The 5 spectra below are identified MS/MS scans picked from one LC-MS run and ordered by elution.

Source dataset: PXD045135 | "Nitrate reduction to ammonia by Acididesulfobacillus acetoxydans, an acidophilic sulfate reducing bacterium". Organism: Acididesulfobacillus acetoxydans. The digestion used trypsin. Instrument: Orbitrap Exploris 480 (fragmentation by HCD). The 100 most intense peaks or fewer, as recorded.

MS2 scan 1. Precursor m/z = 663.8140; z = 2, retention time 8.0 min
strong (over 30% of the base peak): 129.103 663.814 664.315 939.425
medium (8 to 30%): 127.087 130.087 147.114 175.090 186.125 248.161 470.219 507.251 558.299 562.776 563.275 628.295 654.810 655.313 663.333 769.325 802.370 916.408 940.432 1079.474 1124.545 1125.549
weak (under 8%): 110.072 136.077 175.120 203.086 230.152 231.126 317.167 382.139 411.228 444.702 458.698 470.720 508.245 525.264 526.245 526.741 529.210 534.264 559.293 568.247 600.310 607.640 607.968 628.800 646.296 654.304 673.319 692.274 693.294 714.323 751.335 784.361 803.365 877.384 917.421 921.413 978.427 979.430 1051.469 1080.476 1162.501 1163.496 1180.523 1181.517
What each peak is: 110.072 is immonium H; 129.103 is y(1)-H2O; 130.087 is y(1)-NH3; 136.077 is immonium Y; 147.114 is y(1); 175.090 is a(2); 186.125 is internal GK; 203.086 is b(2); 230.152 is y(2)-H2O; 248.161 is y(2); 317.167 is internal MGK; 382.139 is internal HED; 411.228 is y(3); 458.698 is b(8)^2; 470.219 is y(7)^2; 470.720 is y(7)^2 iso1; 507.251 is b(5)-H2O; 508.245 is b(5)-NH3; 525.264 is b(5); 529.210 is internal HEDF; 534.264 is y(8)^2; 558.299 is y(4); 562.776 is y(9)^2; 563.275 is y(9)^2 iso1; 628.295 is y(10)^2; 628.800 is y(10)^2 iso1; 654.304 is b(6); 654.810 is prec-H2O^2; 655.313 is prec-H2O^2 iso1; 663.814 is prec^2; 664.315 is prec^2 iso1; 673.319 is y(5); 751.335 is b(7)-H2O; 769.325 is b(7); 784.361 is y(6)-H2O; 802.370 is y(6); 916.408 is b(8); 921.413 is y(7)-H2O; 939.425 is y(7); 940.432 is y(7) iso1; 1051.469 is a(9); 1079.474 is b(9); 1080.476 is b(9) iso1; 1124.545 is y(9); 1125.549 is y(9) iso1; 1162.501 is b(10)-H2O; 1163.496 is b(10)-NH3; 1180.523 is b(10); 1181.517 is b(10) iso1
Proposed sequence: AMGKHEDFYTK
Conf.: confident, 99%
Error: +4.5 ppm; Intensity explained: 85%; Cleavages seen: 10 of 10; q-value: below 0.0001

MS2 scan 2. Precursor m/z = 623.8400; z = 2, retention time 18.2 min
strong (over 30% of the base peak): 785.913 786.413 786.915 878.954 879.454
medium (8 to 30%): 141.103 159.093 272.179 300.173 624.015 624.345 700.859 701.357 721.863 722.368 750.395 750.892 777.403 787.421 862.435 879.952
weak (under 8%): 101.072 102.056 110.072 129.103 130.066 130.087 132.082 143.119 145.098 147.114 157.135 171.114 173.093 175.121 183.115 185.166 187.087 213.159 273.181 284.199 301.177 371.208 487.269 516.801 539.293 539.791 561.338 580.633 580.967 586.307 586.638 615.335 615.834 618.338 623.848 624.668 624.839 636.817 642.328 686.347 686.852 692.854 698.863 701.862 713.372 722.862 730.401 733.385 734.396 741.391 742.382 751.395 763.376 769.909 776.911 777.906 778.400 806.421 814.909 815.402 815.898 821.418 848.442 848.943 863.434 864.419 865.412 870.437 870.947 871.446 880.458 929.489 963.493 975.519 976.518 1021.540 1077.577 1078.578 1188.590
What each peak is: 102.056 is immonium E; 145.098 is a(2); 173.093 is b(2); 175.121 is y(1); 561.338 is y(5); 615.335 is prec-NH3^2; 615.834 is prec-NH3^2 iso1; 686.347 is b(7); 733.385 is y(7); 862.435 is y(8); 863.434 is y(8) iso1; 975.519 is y(9); 976.518 is y(9) iso1
Proposed sequence: TAVIEGDIATTR
Conf.: probable, 90%
Error: +7.2 ppm; Intensity explained: 7%; Cleavages seen: 6 of 11; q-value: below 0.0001

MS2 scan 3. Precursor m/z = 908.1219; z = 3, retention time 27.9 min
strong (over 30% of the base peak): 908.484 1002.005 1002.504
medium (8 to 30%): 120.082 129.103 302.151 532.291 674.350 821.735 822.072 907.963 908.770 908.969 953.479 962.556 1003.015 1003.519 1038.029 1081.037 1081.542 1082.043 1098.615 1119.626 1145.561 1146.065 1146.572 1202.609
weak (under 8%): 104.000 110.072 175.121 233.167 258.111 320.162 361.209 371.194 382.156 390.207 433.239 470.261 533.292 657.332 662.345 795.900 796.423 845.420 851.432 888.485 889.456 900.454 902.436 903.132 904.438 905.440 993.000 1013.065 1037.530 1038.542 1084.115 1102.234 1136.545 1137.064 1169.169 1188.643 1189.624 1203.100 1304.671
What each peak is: 120.082 is immonium F; 175.121 is y(1); 302.151 is b(3)-H2O; 320.162 is b(3); 390.207 is internal FIE; 433.239 is b(4); 532.291 is y(4); 533.292 is y(4) iso1; 795.900 is y(14)^2; 851.432 is y(15)-H2O^2; 902.436 is prec-NH3^3; 953.479 is y(16)^2; 993.000 is y(17)-H2O^2; 1002.005 is y(17)^2; 1002.504 is y(17)^2 iso1; 1037.530 is y(18)^2; 1038.029 is y(18)^2 iso1; 1081.037 is y(19)^2; 1081.542 is y(19)^2 iso1; 1082.043 is y(19)^2 iso2; 1136.545 is y(20)-H2O^2; 1137.064 is y(20)-NH3^2; 1145.561 is y(20)^2; 1146.065 is y(20)^2 iso1; 1146.572 is y(20)^2 iso2; 1188.643 is y(10)
Proposed sequence: ATFIESAPWESSIDGKVKEDYPPR
Conf.: probable, 90%
Error: +5.6 ppm; Intensity explained: 45%; Cleavages seen: 10 of 23; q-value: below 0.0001

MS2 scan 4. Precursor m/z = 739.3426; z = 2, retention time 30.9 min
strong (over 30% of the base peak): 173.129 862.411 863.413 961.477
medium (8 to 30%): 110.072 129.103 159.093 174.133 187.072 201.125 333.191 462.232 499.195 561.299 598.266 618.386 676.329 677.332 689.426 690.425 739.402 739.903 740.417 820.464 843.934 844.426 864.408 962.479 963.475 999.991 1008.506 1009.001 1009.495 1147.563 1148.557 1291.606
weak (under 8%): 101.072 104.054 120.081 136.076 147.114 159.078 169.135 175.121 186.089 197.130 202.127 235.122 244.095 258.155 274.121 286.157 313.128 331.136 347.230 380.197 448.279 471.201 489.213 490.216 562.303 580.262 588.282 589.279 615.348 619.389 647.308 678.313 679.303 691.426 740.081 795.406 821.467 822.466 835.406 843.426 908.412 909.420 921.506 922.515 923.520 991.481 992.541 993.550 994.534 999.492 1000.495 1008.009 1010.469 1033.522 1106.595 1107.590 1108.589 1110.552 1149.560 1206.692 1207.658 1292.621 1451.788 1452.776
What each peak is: 159.078 is a(2); 159.093 is immonium W; 175.121 is y(1); 187.072 is b(2); 244.095 is b(3); 258.155 is y(2)-H2O; 333.191 is y(3); 462.232 is y(4); 499.195 is b(5)-H2O; 561.299 is y(5); 562.303 is y(5) iso1; 598.266 is b(6)-H2O; 676.329 is y(6); 677.332 is y(6) iso1; 862.411 is y(7); 863.413 is y(7) iso1; 961.477 is y(8); 962.479 is y(8) iso1; 963.475 is y(8) iso2; 1147.563 is y(9); 1148.557 is y(9) iso1; 1149.560 is y(9) iso2; 1291.606 is y(11)
Proposed sequence: GEGSWVWDVEGTR
Conf.: confident, 99%
Error: +4.9 ppm; Intensity explained: 39%; Cleavages seen: 10 of 12; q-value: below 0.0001
Probably co-isolated: SLGSANPHNMVNATMAGLTSLK, 3+, precursor 738.71. Ions: 147.114 is y(1); 201.125 is b(2); 347.230 is y(3); 448.279 is y(4); 618.386 is y(6); 689.426 is y(7); 820.464 is y(8); 921.506 is y(9); 1106.595 is y(11)

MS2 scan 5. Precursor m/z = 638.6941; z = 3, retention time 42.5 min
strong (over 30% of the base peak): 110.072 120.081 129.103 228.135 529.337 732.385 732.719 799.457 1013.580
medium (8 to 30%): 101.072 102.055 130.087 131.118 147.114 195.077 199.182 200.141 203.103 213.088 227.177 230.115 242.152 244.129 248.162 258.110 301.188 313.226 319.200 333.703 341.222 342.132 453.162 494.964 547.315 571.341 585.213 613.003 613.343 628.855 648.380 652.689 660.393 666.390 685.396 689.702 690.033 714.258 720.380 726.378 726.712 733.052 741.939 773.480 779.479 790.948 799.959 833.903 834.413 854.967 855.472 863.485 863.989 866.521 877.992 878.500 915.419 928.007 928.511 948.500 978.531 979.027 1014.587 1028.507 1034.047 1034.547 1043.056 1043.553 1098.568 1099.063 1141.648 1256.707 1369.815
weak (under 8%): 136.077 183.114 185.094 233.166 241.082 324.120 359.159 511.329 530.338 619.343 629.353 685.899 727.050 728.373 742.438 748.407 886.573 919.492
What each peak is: 101.072 is immonium Q; 129.103 is y(1)-H2O; 130.087 is y(1)-NH3; 147.114 is y(1); 200.141 is y(2)-H2O; 313.226 is y(3)-H2O; 547.315 is y(5); 648.380 is y(12)-H2O^2; 660.393 is y(6); 726.378 is b(13)-NH3^2; 773.480 is y(7); 886.573 is y(8); 915.419 is b(8); 1028.507 is b(9)
Proposed sequence: DDLTRDQALLLLTDLAK
Conf.: probable, 90%
Error: +7.1 ppm; Intensity explained: 13%; Cleavages seen: 6 of 16; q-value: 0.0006
Probably co-isolated: GGLLQETEQDLLDKFSLHPLATK, 4+, precursor 639.10. Ions: 228.135 is b(3); 248.162 is y(2); 319.200 is y(3); 341.222 is b(4); 529.337 is y(5); 779.479 is y(7); 866.521 is y(8); 1013.580 is y(9); 1256.707 is y(11)